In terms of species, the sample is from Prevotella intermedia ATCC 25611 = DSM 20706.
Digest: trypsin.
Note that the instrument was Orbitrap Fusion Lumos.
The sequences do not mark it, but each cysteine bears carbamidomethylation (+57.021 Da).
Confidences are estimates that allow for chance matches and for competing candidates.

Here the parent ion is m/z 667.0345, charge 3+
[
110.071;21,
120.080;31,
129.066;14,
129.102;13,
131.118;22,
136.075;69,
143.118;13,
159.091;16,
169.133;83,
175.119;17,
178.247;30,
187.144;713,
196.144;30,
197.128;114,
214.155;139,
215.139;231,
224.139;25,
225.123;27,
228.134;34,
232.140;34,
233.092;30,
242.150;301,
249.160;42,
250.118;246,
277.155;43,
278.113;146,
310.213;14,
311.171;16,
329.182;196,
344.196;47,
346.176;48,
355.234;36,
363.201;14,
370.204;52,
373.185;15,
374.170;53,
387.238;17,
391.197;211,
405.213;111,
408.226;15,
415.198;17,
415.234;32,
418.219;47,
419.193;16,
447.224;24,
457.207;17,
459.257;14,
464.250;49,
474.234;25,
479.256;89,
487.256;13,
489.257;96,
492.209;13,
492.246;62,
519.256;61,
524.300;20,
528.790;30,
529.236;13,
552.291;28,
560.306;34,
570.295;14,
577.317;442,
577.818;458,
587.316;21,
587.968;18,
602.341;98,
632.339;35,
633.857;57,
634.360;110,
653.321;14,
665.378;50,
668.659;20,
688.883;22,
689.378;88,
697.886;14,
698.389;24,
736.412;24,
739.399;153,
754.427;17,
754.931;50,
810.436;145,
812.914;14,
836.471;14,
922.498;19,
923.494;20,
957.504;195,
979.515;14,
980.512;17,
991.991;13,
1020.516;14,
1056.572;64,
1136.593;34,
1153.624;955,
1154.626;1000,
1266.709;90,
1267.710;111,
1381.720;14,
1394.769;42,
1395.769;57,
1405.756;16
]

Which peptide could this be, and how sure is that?
TLNYLQIPVFAHLAWGR
Certainty: near certain, 99%

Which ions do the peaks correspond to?
y1 = 175.119, y2 = 232.140, y3 = 418.219, y4 = 489.257, y5 = 602.341, y6 = 739.399, y6 2+ = 370.204, y7 = 810.436, y8 = 957.504, y8 2+ = 479.256, y9 = 1056.572, y9 2+ = 528.790, y10 = 1153.624, y10 2+ = 577.317, y11 = 1266.709, y11 2+ = 633.857, y12 = 1394.769, y12 2+ = 697.886, y13 2+ = 754.427, b2 = 215.139, b3 = 329.182, b4 = 492.246, y10-NH3 = 1136.593, y12-NH3 2+ = 689.378, b2-H2O = 197.128, b3-H2O = 311.171, b4-H2O = 474.234, b5-H2O = 587.316, a2 = 187.144, a4 = 464.250, internal-LQ-CO = 214.155, internal-LN = 228.134, internal-LQ = 242.150, internal-YL-CO = 249.160, internal-NY-CO = 250.118, internal-YL = 277.155, internal-NY = 278.113, internal-IPV = 310.213, internal-PVF = 344.196, internal-LQI = 355.234, internal-LNY = 391.197, internal-YLQ = 405.213, internal-PVFA = 415.234, internal-NYLQ = 519.256, internal-PVFAH = 552.291, internal-PVFAHL = 665.378, Imm-H = 110.071, Imm-F = 120.080, Imm-Y = 136.075, Imm-W = 159.091, y10 2+ 13C = 577.818, y10 13C = 1154.626, y11 13C = 1267.710, y12 13C = 1395.769